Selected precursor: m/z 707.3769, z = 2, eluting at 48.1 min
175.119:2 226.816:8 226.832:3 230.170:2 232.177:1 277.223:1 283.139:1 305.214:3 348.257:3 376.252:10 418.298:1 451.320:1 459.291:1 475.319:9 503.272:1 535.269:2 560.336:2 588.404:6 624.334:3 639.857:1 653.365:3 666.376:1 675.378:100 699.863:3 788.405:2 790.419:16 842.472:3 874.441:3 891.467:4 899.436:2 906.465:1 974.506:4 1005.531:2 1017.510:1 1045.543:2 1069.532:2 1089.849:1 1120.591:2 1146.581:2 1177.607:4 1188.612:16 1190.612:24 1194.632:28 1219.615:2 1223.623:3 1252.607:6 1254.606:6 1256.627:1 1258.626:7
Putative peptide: (+304.21)-AM(+15.99)TPANYIGR (0.90)
PTMs: a TMTpro tag on the N-terminus and oxidation on M2
Intensity explained: 51%
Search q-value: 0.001
Residues the ladder does not order: P4-N6, I8-G9
Fragment ions: 175.119 -> y1 | 790.419 -> y7 | 891.467 -> y8 | 376.252 -> b1 | 624.334 -> b3 | 906.465 -> b6 | 1069.532 -> b7 | 874.441 -> y8-NH3 | 974.506 -> y9-CH4SO | 459.291 -> b2-CH4SO | 560.336 -> b3-CH4SO | 842.472 -> b6-CH4SO | 1005.531 -> b7-CH4SO | 348.257 -> a1 | 675.378 -> parent-CH4SO++ | 305.214 -> tag ion

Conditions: Peptides were produced with trypsin as the protease. Data acquired on Orbitrap Fusion Lumos.